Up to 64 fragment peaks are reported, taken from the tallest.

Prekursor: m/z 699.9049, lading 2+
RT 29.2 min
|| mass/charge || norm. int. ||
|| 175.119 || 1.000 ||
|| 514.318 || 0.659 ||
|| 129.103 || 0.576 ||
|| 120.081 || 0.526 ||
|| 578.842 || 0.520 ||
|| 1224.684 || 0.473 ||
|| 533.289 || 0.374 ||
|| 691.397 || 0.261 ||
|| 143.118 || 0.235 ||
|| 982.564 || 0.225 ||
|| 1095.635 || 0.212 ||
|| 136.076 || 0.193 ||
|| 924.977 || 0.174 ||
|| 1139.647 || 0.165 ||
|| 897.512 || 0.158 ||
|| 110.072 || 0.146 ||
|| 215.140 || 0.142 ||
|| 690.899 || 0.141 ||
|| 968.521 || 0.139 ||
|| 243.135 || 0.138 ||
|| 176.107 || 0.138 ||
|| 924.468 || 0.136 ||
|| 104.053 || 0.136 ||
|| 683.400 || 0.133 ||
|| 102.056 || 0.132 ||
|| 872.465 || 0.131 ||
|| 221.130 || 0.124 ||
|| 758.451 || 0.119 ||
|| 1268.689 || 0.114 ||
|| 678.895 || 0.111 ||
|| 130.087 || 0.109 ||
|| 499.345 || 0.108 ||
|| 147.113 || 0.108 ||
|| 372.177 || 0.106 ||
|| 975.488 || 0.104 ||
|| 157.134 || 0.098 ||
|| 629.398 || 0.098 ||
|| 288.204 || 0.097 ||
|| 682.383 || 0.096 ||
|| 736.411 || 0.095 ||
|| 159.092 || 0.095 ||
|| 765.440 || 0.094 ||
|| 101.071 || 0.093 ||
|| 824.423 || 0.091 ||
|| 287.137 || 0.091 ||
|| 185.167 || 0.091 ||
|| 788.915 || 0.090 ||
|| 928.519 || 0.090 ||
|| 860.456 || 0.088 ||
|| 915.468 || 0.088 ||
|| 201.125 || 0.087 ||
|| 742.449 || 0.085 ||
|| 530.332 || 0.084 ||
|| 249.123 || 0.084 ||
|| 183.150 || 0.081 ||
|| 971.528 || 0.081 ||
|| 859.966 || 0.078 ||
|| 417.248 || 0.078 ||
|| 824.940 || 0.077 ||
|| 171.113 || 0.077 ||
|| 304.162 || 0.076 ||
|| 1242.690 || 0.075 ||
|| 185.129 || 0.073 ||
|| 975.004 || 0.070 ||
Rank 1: LEELREVLLER (0.99)
Formula: C61H107N17O20; Calculated mass: 1397.7878 Da; Neutral mass: 1397.795 Da; Order not fixed by the main ion series: L1-E2, L4-R5
Ion assignments:
102.056 → imm. E
175.119 → y1
215.140 → a2
243.135 → b2
287.137 → y2-NH3
304.162 → y2
372.177 → b3
417.248 → y3
514.318 → y8++
530.332 → y4
578.842 → y9++
629.398 → y5
690.899 → p-H2O++
691.397 → p-NH3++
758.451 → y6
897.512 → y7-NH3
982.564 → b8
1095.635 → b9
1139.647 → y9-NH3
1224.684 → b10
1268.689 → y10-NH3

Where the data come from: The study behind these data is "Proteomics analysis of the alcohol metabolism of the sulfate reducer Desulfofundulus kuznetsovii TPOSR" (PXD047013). This sample is of Desulfofundulus sp. TPOSR origin. Experimental condition: strain: TPOSR (DSM 110707); genome: GCF_011393055.1; material: cells; treatment: lactate (20 mM) as electron donor; time: mid-exponential phase. Proteins were subjected to digestion with trypsin. Mass spectrometer: Orbitrap Exploris 480. Fragmentation method: HCD.